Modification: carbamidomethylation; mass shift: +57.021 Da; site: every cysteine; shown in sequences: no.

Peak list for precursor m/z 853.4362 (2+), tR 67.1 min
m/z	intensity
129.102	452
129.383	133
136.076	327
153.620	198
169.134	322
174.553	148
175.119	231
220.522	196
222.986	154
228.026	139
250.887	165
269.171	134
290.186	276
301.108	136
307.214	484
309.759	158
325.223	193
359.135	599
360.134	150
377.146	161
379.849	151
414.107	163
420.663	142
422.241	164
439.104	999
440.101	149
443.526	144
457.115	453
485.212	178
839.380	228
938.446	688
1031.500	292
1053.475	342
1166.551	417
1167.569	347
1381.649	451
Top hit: KPVSQLDVGGNYSWR (good)
Mods: none | Formula: C76H116N22O23 | Precursor error: -0.3 ppm | Matched intensity: 33% | Backbone bonds with an ion: 6 of 14 | Order not fixed by the main ion series: K1-V3, S4-Q5, G9-W14
Ion assignments: 938.446 -> y8 | 307.214 -> b3-H2O | 1381.649 -> y12 | 1166.551 -> y10 | 1053.475 -> y9 | 136.076 -> Y immonium | 175.119 -> y1 | 839.380 -> y7 | 325.223 -> b3

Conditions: Sample conditions: organism: Clostridium kluyveri-dominated enrichment culture; material: cell pellet; medium: mineral medium. The enzyme used for digestion was trypsin. Fragmentation by HCD; spectra measured on Q Exactive.